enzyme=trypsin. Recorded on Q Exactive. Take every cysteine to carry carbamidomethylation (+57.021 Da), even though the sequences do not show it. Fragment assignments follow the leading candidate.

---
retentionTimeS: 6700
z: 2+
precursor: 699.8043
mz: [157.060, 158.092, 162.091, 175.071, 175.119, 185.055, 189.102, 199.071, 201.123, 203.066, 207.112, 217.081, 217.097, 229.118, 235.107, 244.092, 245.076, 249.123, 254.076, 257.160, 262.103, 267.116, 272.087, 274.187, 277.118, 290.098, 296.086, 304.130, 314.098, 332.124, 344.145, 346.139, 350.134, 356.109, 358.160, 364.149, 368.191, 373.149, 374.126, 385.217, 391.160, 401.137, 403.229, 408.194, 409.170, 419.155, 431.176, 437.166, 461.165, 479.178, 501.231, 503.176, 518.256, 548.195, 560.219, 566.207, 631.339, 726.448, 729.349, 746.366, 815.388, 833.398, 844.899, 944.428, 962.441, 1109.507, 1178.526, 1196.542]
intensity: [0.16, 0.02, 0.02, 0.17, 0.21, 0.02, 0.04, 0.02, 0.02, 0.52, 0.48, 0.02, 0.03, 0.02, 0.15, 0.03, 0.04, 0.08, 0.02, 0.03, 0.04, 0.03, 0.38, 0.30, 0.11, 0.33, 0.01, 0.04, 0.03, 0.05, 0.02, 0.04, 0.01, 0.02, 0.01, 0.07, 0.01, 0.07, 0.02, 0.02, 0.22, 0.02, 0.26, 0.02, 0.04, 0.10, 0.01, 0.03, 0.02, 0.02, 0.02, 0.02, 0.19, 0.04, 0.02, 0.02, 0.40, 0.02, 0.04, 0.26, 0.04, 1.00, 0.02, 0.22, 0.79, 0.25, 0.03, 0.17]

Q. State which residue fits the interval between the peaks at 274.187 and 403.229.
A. Difference 129.042, in line with glutamate (E) (residue mass 129.043).

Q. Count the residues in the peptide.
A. The peptide has 12 residues.

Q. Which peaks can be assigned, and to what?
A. 175.119 (y1 +R), 274.187 (y2 +V), 403.229 (y3 +E), 518.256 (y4 +D), 631.339 (y5 +L), 746.366 (y6 +D), 833.398 (y7 +S), 962.441 (y8 +E), 1109.507 (y9 +F), 1196.542 (y10 +S), 203.066 (b2 +SD), 290.098 (b3 +S), 437.166 (b4 +F), 566.207 (b5 +E), 158.092 (y1-NH3), 257.160 (y2-NH3), 385.217 (y3-H2O), 501.231 (y4-NH3), 815.388 (y7-H2O), 408.194 (y7-H2O^2), 944.428 (y8-H2O), 1178.526 (y10-H2O), 185.055 (b2-H2O), 272.087 (b3-H2O), 419.155 (b4-H2O), 548.195 (b5-H2O), 175.071 (a2), 262.103 (a3), 409.170 (a4), 199.071 (ES-H2O internal), 201.123 (DL-CO internal), 207.112 (SF-CO internal), 217.081 (ES internal), 217.097 (SF-H2O internal), 229.118 (DL internal), 235.107 (SF internal), 245.076 (DE internal), 249.123 (FE-CO internal), 277.118 (FE internal), 332.124 (DSF-H2O internal), 344.145 (DLD internal), 346.139 (SFE-H2O internal), 350.134 (DSF internal), 358.160 (LDE internal), 364.149 (SFE internal), 431.176 (SDLD internal), 479.178 (DSFE internal)

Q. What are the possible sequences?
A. SDSFESDLDEVR
Assignment confidence: very high

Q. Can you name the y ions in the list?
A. y1, y2, y3, y4, y5, y6, y7, y8, y9 and y10.

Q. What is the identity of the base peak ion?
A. Identity of m/z 833.398: y7 - the last 7 residues (SDLDEVR), charge 1+.